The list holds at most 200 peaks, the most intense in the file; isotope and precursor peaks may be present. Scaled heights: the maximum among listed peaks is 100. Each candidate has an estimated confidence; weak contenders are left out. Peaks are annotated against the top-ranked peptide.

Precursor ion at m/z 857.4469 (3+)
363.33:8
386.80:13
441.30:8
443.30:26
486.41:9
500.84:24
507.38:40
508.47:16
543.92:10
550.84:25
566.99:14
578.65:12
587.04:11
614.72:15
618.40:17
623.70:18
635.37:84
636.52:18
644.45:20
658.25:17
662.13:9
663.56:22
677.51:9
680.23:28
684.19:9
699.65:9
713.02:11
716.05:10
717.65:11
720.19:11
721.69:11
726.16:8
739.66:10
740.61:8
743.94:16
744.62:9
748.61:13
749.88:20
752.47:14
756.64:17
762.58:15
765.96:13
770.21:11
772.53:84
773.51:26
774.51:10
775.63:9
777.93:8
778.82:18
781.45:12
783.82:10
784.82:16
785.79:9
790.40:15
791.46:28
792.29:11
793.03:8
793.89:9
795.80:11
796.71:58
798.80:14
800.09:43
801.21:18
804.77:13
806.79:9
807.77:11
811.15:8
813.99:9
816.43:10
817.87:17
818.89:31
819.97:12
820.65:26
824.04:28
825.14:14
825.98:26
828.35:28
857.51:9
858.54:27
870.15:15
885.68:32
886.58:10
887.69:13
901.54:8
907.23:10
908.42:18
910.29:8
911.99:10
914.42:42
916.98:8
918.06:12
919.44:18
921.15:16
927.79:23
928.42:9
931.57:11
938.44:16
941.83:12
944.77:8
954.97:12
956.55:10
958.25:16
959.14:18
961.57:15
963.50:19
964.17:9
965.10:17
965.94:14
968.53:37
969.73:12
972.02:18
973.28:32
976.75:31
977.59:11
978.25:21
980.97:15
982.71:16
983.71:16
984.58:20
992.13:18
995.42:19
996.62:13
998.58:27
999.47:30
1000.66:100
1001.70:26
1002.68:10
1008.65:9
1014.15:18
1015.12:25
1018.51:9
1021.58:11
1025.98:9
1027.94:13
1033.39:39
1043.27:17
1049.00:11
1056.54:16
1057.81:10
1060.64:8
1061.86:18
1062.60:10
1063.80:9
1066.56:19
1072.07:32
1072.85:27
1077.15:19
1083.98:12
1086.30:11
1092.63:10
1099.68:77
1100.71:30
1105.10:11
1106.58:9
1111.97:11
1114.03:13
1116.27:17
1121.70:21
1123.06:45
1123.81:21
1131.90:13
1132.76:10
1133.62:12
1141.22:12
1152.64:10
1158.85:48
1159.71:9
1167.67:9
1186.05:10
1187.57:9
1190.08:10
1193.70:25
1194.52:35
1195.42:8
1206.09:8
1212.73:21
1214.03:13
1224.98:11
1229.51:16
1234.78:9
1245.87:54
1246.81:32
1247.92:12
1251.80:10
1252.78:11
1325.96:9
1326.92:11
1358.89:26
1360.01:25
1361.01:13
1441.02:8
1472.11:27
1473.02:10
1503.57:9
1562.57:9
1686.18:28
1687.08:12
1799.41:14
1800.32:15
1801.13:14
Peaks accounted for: 363.33 is y3; 507.38 is y5; 635.37 is y6; 772.53 is y7; 885.68 is y8; 1000.66 is y9; 1099.68 is y10; 1212.73 is y11; 1325.96 is y12; 663.56 is y12^2; 756.64 is y14^2; 927.79 is y17^2; 1072.07 is y20^2; 1123.06 is y21^2; 1229.51 is y24^2; 944.77 is b10; 1245.87 is b13; 623.70 is b13^2; 1358.89 is b14; 680.23 is b14^2; 968.53 is b19^2; 508.47 is y5 isotope; 636.52 is y6 isotope; 773.51 is y7 isotope; 886.58 is y8 isotope; 1001.70 is y9 isotope; 1100.71 is y10 isotope; 1246.81 is b13 isotope; 1360.01 is b14 isotope
Candidate sequences:
- IAAATFAAARDADLIVDLHQGSTSR (99%)
Modifications: none
Theoretical neutral mass: 2569.3249 Da
Intensity explained: 27%
Bond coverage: 15 of 24
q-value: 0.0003

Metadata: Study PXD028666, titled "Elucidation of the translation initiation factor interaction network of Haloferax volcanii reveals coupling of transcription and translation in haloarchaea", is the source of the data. The sample comes from Haloferax volcanii. The study maps the protein-protein interaction network of archaeal translation initiation factors and RNA polymerase subunits in Haloferax volcanii. N-terminally His6-tagged baits were overproduced in deletion or wild-type strains, affinity isolated under high salt, and co-isolated proteins identified by LC-MS/MS, with DHFR-overproducing and empty-vector strains as negative controls, in three biological replicates. The digestion used trypsin. Acquisition details: instrument LTQ Orbitrap Velos, fragmentation CID. Expect fragment mass errors of up to 0.5 m/z.